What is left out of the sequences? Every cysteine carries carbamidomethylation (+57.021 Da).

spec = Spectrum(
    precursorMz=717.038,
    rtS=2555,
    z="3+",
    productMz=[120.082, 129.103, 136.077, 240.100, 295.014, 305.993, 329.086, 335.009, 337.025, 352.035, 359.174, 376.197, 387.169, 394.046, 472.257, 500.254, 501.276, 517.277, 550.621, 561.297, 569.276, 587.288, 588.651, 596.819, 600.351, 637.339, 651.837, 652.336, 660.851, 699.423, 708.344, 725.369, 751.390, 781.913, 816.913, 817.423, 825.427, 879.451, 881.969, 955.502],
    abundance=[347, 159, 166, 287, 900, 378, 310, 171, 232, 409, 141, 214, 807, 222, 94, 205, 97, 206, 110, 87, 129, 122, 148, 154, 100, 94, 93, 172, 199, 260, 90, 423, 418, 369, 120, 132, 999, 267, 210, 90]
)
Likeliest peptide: (-17.03)-QQFLSLEQANKGAPHSSPAR
Reliability: confident, 99%
Modified residues: cyclisation to pyroglutamate on the N-terminus; Monoisotopic mass: 2148.0712 Da; Protein: Mitotic interactor and substrate of PLK1 (MISP, Q8IVT2); Precursor neutral mass: 2148.092 Da; Order not shown by the fragments: Q1-Q2, N10-K11, G12-A13, P14-H15, S16-R20
Labelled peaks:
m/z 120.082: Imm-F
m/z 240.100: b2
m/z 359.174: a3
m/z 376.197: y7++
m/z 387.169: b3
m/z 472.257: a4
m/z 500.254: b4
m/z 517.277: y5
m/z 561.297: y11++
m/z 569.276: b5-H2O
m/z 587.288: b5
m/z 596.819: y12++
m/z 637.339: y18+++
m/z 651.837: y13-H2O++
m/z 652.336: y13-NH3++
m/z 660.851: y13++
m/z 725.369: y14++
m/z 751.390: y7
m/z 781.913: y15++
m/z 816.913: b15++
m/z 825.427: y16++
m/z 879.451: y9
m/z 881.969: y17++
m/z 955.502: y18++

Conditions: The sample is from Homo sapiens. Proteins were proteolysed with trypsin. Fragmentation was carried out by HCD.